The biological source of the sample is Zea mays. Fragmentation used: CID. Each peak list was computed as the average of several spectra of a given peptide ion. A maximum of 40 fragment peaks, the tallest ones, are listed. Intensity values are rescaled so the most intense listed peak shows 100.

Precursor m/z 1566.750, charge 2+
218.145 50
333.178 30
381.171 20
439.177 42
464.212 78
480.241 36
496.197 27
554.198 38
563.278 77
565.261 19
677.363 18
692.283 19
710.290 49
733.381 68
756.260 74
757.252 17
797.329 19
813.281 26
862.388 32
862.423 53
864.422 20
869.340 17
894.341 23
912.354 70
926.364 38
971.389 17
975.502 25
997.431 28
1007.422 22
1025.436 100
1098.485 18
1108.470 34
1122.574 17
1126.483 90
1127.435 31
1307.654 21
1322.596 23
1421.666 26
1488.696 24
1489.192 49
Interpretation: VGPPEDDSDITPVVTESSANFIEGLVMDAK
P(correct): 99%
PTMs: none; Formula: C135H214N32O51S; Theoretical neutral mass: 3131.4856 Da; Intensity explained: 77%; From protein: NADP-dependent glyceraldehyde-3-phosphate dehydrogenase (GPN1, Q43272); Protein's organism: Zea mays
Peak assignments: 1025.436 [b10]; 1126.483 [b11]; 464.212 [y4]; 563.278 [y5]; 912.354 [b9]; 733.381 [y7]; 862.423 [y8]; 218.145 [y2]; 710.290 [b7]; 1489.192 [y28++ M+1]; 439.177 [int. PPED]; 554.198 [int. PPEDD]; 480.241 [b5]; 1108.470 [b11-H2O]; 333.178 [y3]; 997.431 [a10]; 1421.666 [b14]; 975.502 [y9]; 1488.696 [y28++]; 894.341 [b9-H2O]; 1322.596 [b13]; 1007.422 [b10-H2O]; 1307.654 [y12]; 381.171 [int. GPPE]; 797.329 [b8]; 692.283 [b7-H2O]; 1098.485 [a11]; 1122.574 [y10]